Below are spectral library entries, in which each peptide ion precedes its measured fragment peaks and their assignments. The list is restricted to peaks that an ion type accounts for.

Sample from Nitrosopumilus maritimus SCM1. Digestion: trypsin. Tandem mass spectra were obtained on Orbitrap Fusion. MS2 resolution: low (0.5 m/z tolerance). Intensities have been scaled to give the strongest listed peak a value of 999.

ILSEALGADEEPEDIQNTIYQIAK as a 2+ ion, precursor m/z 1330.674
199.2 73 [a2]
218.2 126 [y2]
227.2 102 [b2]
314.2 158 [b3]
331.4 122 [y3]
442.3 74 [y4-17]
443.3 82 [b4]
459.3 193 [y4]
486.3 163 [a5]
496.3 185 [b5-18]
514.4 419 [b5]
515.3 109 [b5 M+1]
599.3 88 [a6]
609.4 77 [b6-18]
622.4 328 [y5]
623.4 95 [y5 M+1]
627.4 150 [b6]
684.3 89 [b7]
735.5 175 [y6]
755.4 116 [b8]
836.6 116 [y7]
870.4 100 [b9]
950.6 146 [y8]
951.6 99 [y8 M+1]
981.5 77 [b10-18]
999.6 93 [b10]
1061.6 77 [y9-17]
1078.7 163 [y9]
1079.6 78 [y9 M+1]
1110.5 132 [b11-18]
1128.6 166 [b11]
1191.7 128 [y10]
1306.7 120 [y11]
1435.8 85 [y12]
1515.8 73 [y13-17]
1532.8 999 [y13]
1533.8 629 [y13 M+1]
1661.9 149 [y14]
1662.8 106 [y14 M+1]
1790.9 92 [y15]
1905.9 130 [y16]
1906.9 135 [y16 M+1]
How sure: 99%

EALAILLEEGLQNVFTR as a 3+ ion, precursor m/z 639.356
173.1 91 [a2]
175.2 207 [y1]
183.0 83 [b2-18]
201.1 173 [b2]
259.2 131 [y2-17]
276.2 195 [y2]
296.2 309 [b3-18]
314.1 253 [b3]
367.2 497 [b4-18]
368.2 79 [b4-18 M+1]
385.3 340 [b4]
423.3 722 [y3]
424.3 115 [y3 M+1]
427.3 83 [b8^2]
470.3 111 [a5]
480.3 323 [b5-18]
481.3 85 [b5-18 M+1]
498.3 373 [b5]
499.3 80 [b5 M+1]
522.4 346 [y4]
523.3 87 [y4 M+1]
583.4 95 [a6]
593.4 181 [b6-18]
611.4 380 [b6]
612.4 106 [b6 M+1]
619.3 82 [y5-17]
636.4 847 [y5]
706.4 73 [b7-18]
724.5 110 [b7]
747.4 236 [b14^2 or y6-17]
764.4 999 [y6]
765.4 354 [y6 M+1]
853.5 76 [b8]
877.5 187 [y7]
878.6 99 [y7 M+1]
917.5 75 [y8-17]
934.5 697 [y8]
935.5 302 [y8 M+1]
1039.6 83 [b10]
1045.6 75 [y9-18]
1046.6 91 [y9-17]
1063.5 454 [y9]
1064.6 183 [y9 M+1]
1192.6 282 [y10]
1193.6 157 [y10 M+1]
1305.7 97 [y11]
1306.7 87 [y11 M+1]
How sure: 99%

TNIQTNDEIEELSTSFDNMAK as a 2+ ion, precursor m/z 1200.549
216.1 832 [b2]
218.2 137 [y2]
329.2 414 [b3]
349.2 85 [y3]
439.3 91 [b4-18]
457.3 190 [b4]
463.3 264 [y4]
540.3 117 [b5-18]
558.2 105 [b5]
578.3 130 [y5]
655.3 88 [b6-17]
725.4 181 [y6]
812.4 430 [y7]
813.5 164 [y7 M+1]
898.4 111 [b8-18]
899.4 241 [b8-17]
913.5 449 [y8]
914.5 190 [y8 M+1]
916.4 110 [b8]
1000.5 999 [y9]
1001.5 449 [y9 M+1]
1012.5 119 [b9-17]
1027.5 132 [y18-18^2]
1113.6 443 [y10]
1114.7 195 [y10 M+1]
1242.6 450 [y11]
1243.6 251 [y11 M+1]
1371.7 654 [y12]
1372.7 500 [y12 M+1]
1484.9 304 [y13]
1485.8 168 [y13 M+1]
1613.8 158 [y14]
1728.8 138 [y15]
1729.8 130 [y15 M+1]
1842.9 170 [y16]
1843.9 117 [y16 M+1]
1943.9 219 [y17]
1944.8 204 [y17 M+1]
How sure: 99%

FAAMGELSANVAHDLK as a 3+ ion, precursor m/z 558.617
147.1 525 [y1]
191.1 822 [a2]
201.1 573 [b2-18]
219.2 999 [b2]
260.1 504 [y2]
290.1 519 [b3 or y8^3]
434.3 559 [y8^2]
478.3 212 [b5]
512.4 355 [y4]
534.3 211 [y10^2]
537.2 220 [b11-18^2]
583.4 451 [y5]
627.4 307 [y12^2]
682.5 306 [y6]
692.8 343 [y13^2]
728.4 600 [y14^2]
763.9 211 [y15^2]
796.5 323 [y7]
867.5 328 [y8]
954.6 641 [y9]
1067.6 280 [y10]
1068.6 223 [y10 M+1]
1196.6 215 [y11]
How sure: 99%